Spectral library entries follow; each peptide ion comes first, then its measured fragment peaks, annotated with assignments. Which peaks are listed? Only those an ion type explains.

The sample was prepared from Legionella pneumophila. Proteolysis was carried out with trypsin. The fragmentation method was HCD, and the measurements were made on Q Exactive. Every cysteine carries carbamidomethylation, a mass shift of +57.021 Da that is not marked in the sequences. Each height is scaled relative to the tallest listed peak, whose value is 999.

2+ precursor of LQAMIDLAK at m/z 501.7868
101.071 63 Imm-Q
129.102 172 y1-H2O
130.086 72 y1-NH3
147.113 165 y1
200.139 134 y2-H2O
201.123 399 y2-NH3
214.155 75 a2
218.150 165 y2
225.123 314 b2-NH3
242.150 542 b2
300.155 85 internal DLA
313.187 105 b3
331.234 219 y3
360.159 90 internal MID
431.196 200 internal AMID
436.239 85 y8-H2O 2+
446.261 228 y4
559.346 194 y5
690.386 234 y6
761.423 999 y7
872.454 268 y8-NH3
889.482 83 y8
Posterior probability: 99%

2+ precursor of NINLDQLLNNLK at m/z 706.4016
129.102 36 y1-H2O
130.086 24 y1-NH3
147.113 60 y1
200.139 999 a2
201.123 28 internal LD-CO
211.108 37 b2-NH3
228.134 477 b2
229.093 27 internal NN
229.118 18 internal LD
244.093 19 internal DQ
260.197 40 y2
314.182 16 a3
324.167 23 b3-H2O
325.151 48 b3-NH3
341.218 16 internal INL
342.177 213 b3
343.161 35 internal NLD
357.177 38 internal LDQ
357.213 21 y3-NH3
374.240 70 y3
427.266 19 a4
455.261 57 b4
470.260 18 internal LDQL
471.220 24 internal NLDQ
471.256 46 y4-NH3
488.283 194 y4
584.341 17 y5-NH3
601.367 190 y5
681.320 17 b6-NH3
698.347 17 b6
714.452 112 y6
794.404 26 b7-NH3
811.431 46 b7
825.483 68 y7-NH3
842.510 97 y7
940.510 28 y8-NH3
957.537 270 y8
1038.559 20 b9
1070.621 121 y9
1167.638 67 y10-NH3
1184.664 300 y10
Posterior probability: 99%

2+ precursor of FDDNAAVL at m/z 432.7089
120.081 999 Imm-F
132.102 939 y1
231.170 160 y2
301.114 102 internal DNA
372.152 57 internal DNAA
378.130 60 b3
416.141 130 internal DDNA
492.172 69 b4
546.183 86 b5-NH3
563.209 177 b5
617.220 71 b6-NH3
634.246 82 b6
Posterior probability: 98%